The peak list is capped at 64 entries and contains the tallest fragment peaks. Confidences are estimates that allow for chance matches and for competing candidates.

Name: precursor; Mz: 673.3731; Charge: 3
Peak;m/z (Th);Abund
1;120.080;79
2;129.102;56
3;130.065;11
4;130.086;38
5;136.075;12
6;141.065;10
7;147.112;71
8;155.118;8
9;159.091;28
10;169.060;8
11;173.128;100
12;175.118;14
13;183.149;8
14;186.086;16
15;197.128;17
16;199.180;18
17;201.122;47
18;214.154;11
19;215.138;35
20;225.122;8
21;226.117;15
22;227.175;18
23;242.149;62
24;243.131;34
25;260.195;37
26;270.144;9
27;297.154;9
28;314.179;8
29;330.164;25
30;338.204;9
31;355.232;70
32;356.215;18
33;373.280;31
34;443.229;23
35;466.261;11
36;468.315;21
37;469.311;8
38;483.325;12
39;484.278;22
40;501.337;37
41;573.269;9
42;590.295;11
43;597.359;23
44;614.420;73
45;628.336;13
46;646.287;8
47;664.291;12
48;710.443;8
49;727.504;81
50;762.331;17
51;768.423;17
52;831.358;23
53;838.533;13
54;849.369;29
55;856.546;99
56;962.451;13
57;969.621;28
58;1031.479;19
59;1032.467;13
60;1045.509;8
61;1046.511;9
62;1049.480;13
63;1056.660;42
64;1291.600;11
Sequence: ANKEFGDSLSLEILQIIK, probability 99%
PTMs: none; Elemental formula: C91H152N22O29; Theoretical neutral mass: 2017.1096 Da; Precursor mass error: -6.0 ppm; Matched intensity: 82%; Backbone bonds with an ion: 14 of 17; From protein: Signal recognition particle subunit SRP68 (Srp68, Q8BMA6); Protein positions: 49-66; Neutral mass: 2017.097 Da; Order not fixed by the main ion series: A1-N2, E4-F5, G6-D7
Annotated peaks:
147.112	y1
260.195	y2
373.280	y3
501.337	y4
614.420	y5
727.504	y6
856.546	y7
969.621	y8
1056.660	y9
186.086	b2
314.179	b3
590.295	b5
762.331	b7
849.369	b8
962.451	b9
1049.480	b10
1291.600	b12
129.102	y1-H2O
130.086	y1-NH3
483.325	y4-H2O
838.533	y7-H2O
169.060	b2-NH3
297.154	b3-NH3
573.269	b5-NH3
831.358	b8-H2O
1031.479	b10-H2O
1032.467	b10-NH3
173.128	internal SL-CO
199.180	internal IL-CO
201.122	internal SL
214.154	internal LQ-CO
215.138	internal LE-CO
225.122	internal LE-H2O
227.175	internal IL
242.149	internal LQ
243.131	internal LE
330.164	internal SLE
338.204	internal LEI-H2O
355.232	internal ILQ
356.215	internal LEI
468.315	internal ILQI
120.080	imm. F

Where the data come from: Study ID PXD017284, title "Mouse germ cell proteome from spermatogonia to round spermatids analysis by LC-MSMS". The sample was sourced from Mus musculus. The sample: material: male germ cells; fraction: fraction 4. Protein digestion was performed with trypsin. The instrument in this experiment was Q Exactive HF; ions were fragmented by HCD.